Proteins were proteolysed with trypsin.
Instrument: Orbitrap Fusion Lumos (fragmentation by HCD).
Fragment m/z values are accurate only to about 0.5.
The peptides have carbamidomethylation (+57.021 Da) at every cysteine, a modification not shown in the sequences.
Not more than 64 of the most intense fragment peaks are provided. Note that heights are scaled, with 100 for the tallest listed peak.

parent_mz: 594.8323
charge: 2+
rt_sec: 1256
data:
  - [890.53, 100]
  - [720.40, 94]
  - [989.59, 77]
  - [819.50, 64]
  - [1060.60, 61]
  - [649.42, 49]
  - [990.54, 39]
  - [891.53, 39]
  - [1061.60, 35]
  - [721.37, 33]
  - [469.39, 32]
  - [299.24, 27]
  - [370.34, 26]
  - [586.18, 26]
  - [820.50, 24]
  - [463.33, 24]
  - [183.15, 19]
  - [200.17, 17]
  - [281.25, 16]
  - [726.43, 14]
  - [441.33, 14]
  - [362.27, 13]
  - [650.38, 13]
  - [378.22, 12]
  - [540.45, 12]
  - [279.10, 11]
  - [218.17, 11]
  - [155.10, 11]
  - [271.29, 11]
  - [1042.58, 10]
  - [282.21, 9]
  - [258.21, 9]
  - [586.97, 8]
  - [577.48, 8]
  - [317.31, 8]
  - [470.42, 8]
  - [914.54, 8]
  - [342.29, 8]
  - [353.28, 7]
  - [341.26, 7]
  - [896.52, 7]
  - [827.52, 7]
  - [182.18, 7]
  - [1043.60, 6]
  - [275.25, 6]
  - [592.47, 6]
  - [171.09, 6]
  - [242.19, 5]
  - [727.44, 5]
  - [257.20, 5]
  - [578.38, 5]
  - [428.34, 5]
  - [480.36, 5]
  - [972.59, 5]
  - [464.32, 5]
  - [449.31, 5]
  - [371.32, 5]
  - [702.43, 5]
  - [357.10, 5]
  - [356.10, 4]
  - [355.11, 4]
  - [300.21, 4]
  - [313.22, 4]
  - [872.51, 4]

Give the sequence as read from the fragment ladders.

Precursor at m/z 594.8323 and 2+, hence neutral mass 1187.650 Da.

y ions in order from the C-terminus, measured from water plus a proton (19.018):
y2 275.25: +256.23 = a gap consistent with K/Q + K/Q
y3 362.27: +87.02 = S
y4 463.33: +101.06 = T
y5 592.47: +129.14 = E
y6 649.42: +56.95 = G
y7 720.40: +70.98 = A
y8 819.50: +99.10 = V
y9 890.53: +71.03 = A
y10 989.59: +99.06 = V
y11 1060.60: +71.01 = A
From the last y ion to the intact peptide (MH+): 128.06 = K/Q

b series, reading in from the N-terminus, initial value a proton (1.007):
b2 200.17: +199.16 = possibly A + K/Q (order not shown)
b3 299.24: +99.07 = V
b4 370.34: +71.10 = A
b5 469.39: +99.05 = V
b6 540.45: +71.06 = A
b? 726.43: +185.98 = possibly W, or A + D, or E + G, or S + V (order not shown)
b? 827.52: +101.09 = T
b? 914.54: +87.02 = S
b? 1042.58: +128.04 = K/Q
Last b ion to MH+ minus water: 128.07 = K/Q

The matched peptide is KAVAVAGETSQK, calculated mass 1187.651 Da. Telling K from Q takes more than these masses.

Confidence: very strong, 99%
Peak annotations:
m/z 182.18: b2-18
m/z 183.15: b2-17
m/z 200.17: b2
m/z 257.20: y2-18
m/z 258.21: y2-17
m/z 271.29: a3
m/z 275.25: y2
m/z 281.25: b3-18
m/z 299.24: b3
m/z 342.29: a4
m/z 353.28: b4-17
m/z 362.27: y3
m/z 370.34: b4
m/z 371.32: b4 iso1
m/z 441.33: a5
m/z 463.33: y4
m/z 464.32: y4 iso1
m/z 469.39: b5
m/z 470.42: b5 iso1
m/z 540.45: b6
m/z 586.18: parent-18(2+)
m/z 592.47: y5
m/z 649.42: y6
m/z 650.38: y6 iso1
m/z 702.43: y7-18
m/z 720.40: y7
m/z 721.37: y7 iso1
m/z 726.43: b8
m/z 727.44: b8 iso1
m/z 819.50: y8
m/z 820.50: y8 iso1
m/z 827.52: b9
m/z 872.51: y9-18
m/z 890.53: y9
m/z 891.53: y9 iso1
m/z 896.52: b10-18
m/z 914.54: b10
m/z 972.59: y10-17
m/z 989.59: y10
m/z 990.54: y10 iso1
m/z 1042.58: b11
m/z 1060.60: y11
m/z 1061.60: y11 iso1